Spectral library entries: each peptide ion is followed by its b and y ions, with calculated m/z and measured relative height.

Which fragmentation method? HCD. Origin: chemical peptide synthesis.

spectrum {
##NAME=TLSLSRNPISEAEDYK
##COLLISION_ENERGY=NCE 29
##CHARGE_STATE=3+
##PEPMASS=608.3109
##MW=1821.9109
| Peak m/z | I | label |
| :-: | :-: | :-: |
| 147.113 | 10.0 | y1+ |
| 215.139 | 19.1 | b2+ |
| 302.171 | 3.0 | b3+ |
| 310.176 | 14.8 | y2+ |
| 386.719 | 4.1 | b7++ |
| 415.255 | 1.2 | b4+ |
| 425.203 | 3.1 | y3+ |
| 435.246 | 2.9 | b8++ |
| 526.251 | 1.0 | y9++ |
| 535.304 | 0.7 | b10++ |
| 554.246 | 1.8 | y4+ |
| 625.283 | 5.4 | y5+ |
| 661.323 | 1.8 | y11++ |
| 704.839 | 10.1 | y12++ |
| 761.381 | 10.1 | y13++ |
| 772.431 | 12.4 | b7+ |
| 804.897 | 100.0 | y14++ |
| 841.357 | 27.7 | y7+ |
| 861.439 | 3.3 | y15++ |
| 982.568 | 0.7 | b9+ |
| 1051.494 | 1.6 | y9+ |
}

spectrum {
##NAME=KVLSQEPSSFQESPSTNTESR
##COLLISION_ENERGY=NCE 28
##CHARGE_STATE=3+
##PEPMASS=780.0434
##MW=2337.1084
| Peak m/z | I | label |
| :-: | :-: | :-: |
| 175.119 | 0.8 | y1+ |
| 228.171 | 1.7 | b2+ |
| 262.151 | 5.5 | y2+ |
| 341.255 | 6.6 | b3+ |
| 391.194 | 3.4 | y3+ |
| 391.724 | 0.4 | b7++ |
| 428.287 | 1.7 | b4+ |
| 446.212 | 40.5 | y8++ |
| 489.728 | 16.4 | y9++ |
| 492.241 | 4.2 | y4+ |
| 552.290 | 2.6 | b10++ |
| 556.345 | 5.8 | b5+ |
| 606.284 | 7.4 | y5+ |
| 616.320 | 6.1 | b11++ |
| 618.279 | 2.8 | y11++ |
| 680.841 | 13.0 | b12++ |
| 685.388 | 23.1 | b6+ |
| 691.813 | 0.7 | y12++ |
| 707.332 | 10.9 | y6+ |
| 724.357 | 6.8 | b13++ |
| 735.329 | 0.6 | y13++ |
| 782.441 | 1.7 | b7+ |
| 794.364 | 14.0 | y7+ |
| 827.371 | 6.9 | y15++ |
| 869.473 | 5.8 | b8+ |
| 891.417 | 100.0 | y8+ |
| 956.505 | 13.6 | b9+ |
| 978.449 | 36.2 | y9+ |
| 1103.573 | 13.2 | b10+ |
| 1107.491 | 23.4 | y10+ |
| 1231.632 | 5.5 | b11+ |
| 1235.550 | 4.8 | y11+ |
| 1360.674 | 5.9 | b12+ |
| 1447.706 | 6.9 | b13+ |
}

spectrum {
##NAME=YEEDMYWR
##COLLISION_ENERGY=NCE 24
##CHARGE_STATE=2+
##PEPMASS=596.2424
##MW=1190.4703
| Peak m/z | I | label |
| :-: | :-: | :-: |
| 175.119 | 5.8 | y1+ |
| 293.113 | 54.9 | b2+ |
| 361.198 | 9.3 | y2+ |
| 422.156 | 6.8 | b3+ |
| 514.711 | 1.3 | y7++ |
| 524.262 | 14.2 | y3+ |
| 537.183 | 5.8 | b4+ |
| 655.302 | 13.6 | y4+ |
| 668.223 | 1.1 | b5+ |
| 770.329 | 28.6 | y5+ |
| 831.287 | 1.1 | b6+ |
| 899.372 | 100.0 | y6+ |
| 1028.414 | 23.9 | y7+ |
}

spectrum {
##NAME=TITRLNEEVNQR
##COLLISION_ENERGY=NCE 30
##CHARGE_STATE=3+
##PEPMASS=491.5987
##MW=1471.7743
| Peak m/z | I | label |
| :-: | :-: | :-: |
| 175.119 | 2.8 | y1+ |
| 215.139 | 6.7 | b2+ |
| 236.648 | 0.3 | b4++ |
| 258.648 | 0.3 | y4++ |
| 303.178 | 4.8 | y2+ |
| 350.211 | 0.2 | b6++ |
| 414.732 | 0.3 | b7++ |
| 417.220 | 9.7 | y3+ |
| 472.288 | 0.4 | b4+ |
| 516.289 | 10.6 | y4+ |
| 579.305 | 2.1 | y9++ |
| 629.829 | 100.0 | y10++ |
| 645.331 | 5.8 | y5+ |
| 686.371 | 8.6 | y11++ |
| 699.415 | 2.3 | b6+ |
| 774.374 | 3.3 | y6+ |
| 828.457 | 3.4 | b7+ |
| 888.417 | 1.0 | y7+ |
| 957.500 | 4.9 | b8+ |
| 1001.501 | 1.4 | y8+ |
}

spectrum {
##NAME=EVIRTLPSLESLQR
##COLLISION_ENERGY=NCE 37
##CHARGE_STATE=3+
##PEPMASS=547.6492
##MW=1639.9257
| Peak m/z | I | label |
| :-: | :-: | :-: |
| 175.119 | 31.0 | y1+ |
| 208.634 | 2.1 | y3++ |
| 229.118 | 5.8 | b2+ |
| 303.178 | 21.3 | y2+ |
| 342.202 | 0.5 | b3+ |
| 356.721 | 1.6 | b6++ |
| 405.248 | 0.7 | b7++ |
| 416.262 | 16.6 | y3+ |
| 465.256 | 8.2 | y8++ |
| 498.303 | 9.0 | b4+ |
| 503.294 | 99.8 | y4+ |
| 505.306 | 2.5 | b9++ |
| 599.351 | 19.2 | b5+ |
| 632.336 | 100.0 | y5+ |
| 706.915 | 22.0 | y12++ |
| 712.435 | 40.5 | b6+ |
| 745.420 | 30.5 | y6+ |
| 756.449 | 2.7 | y13++ |
| 832.452 | 40.3 | y7+ |
| 896.520 | 32.1 | b8+ |
| 929.505 | 32.4 | y8+ |
| 1009.604 | 5.9 | b9+ |
| 1042.589 | 0.6 | y9+ |
| 1138.647 | 0.6 | b10+ |
| 1143.637 | 0.7 | y10+ |
}

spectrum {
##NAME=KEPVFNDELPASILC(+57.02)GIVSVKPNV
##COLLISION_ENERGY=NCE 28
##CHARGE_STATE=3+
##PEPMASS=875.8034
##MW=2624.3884
| Peak m/z | I | label |
| :-: | :-: | :-: |
| 118.086 | 3.7 | y1+ |
| 329.182 | 84.0 | y3+ |
| 457.277 | 79.5 | y4+ |
| 536.795 | 9.8 | y10++ |
| 556.345 | 32.4 | y5+ |
| 593.337 | 14.0 | y11++ |
| 601.334 | 8.3 | b5+ |
| 620.814 | 8.5 | b11++ |
| 643.377 | 79.1 | y6+ |
| 664.330 | 21.8 | b12++ |
| 720.872 | 23.9 | b13++ |
| 742.446 | 100.0 | y7+ |
| 777.414 | 29.9 | b14++ |
| 855.530 | 11.9 | y8+ |
| 857.429 | 32.7 | b15++ |
| 885.940 | 36.9 | b16++ |
| 912.551 | 60.5 | y9+ |
| 942.482 | 27.3 | b17++ |
| 959.447 | 9.2 | b8+ |
| 992.016 | 13.2 | b18++ |
| 1185.666 | 24.3 | y11+ |
| 1240.621 | 11.0 | b11+ |
| 1327.653 | 11.8 | b12+ |
| 1440.737 | 10.0 | b13+ |
}

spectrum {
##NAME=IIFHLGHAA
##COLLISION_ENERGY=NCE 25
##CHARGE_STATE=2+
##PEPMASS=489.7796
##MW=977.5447
| Peak m/z | I | label |
| :-: | :-: | :-: |
| 161.092 | 9.8 | y2+ |
| 227.175 | 37.8 | b2+ |
| 298.151 | 3.4 | y3+ |
| 303.161 | 12.0 | y6++ |
| 355.172 | 12.4 | y4+ |
| 376.696 | 73.0 | y7++ |
| 409.737 | 38.5 | b7++ |
| 433.238 | 29.3 | y8++ |
| 445.256 | 31.3 | b8++ |
| 468.257 | 22.1 | y5+ |
| 511.303 | 7.2 | b4+ |
| 605.315 | 25.8 | y6+ |
| 624.387 | 7.2 | b5+ |
| 752.384 | 100.0 | y7+ |
| 818.467 | 11.3 | b7+ |
| 865.468 | 15.0 | y8+ |
}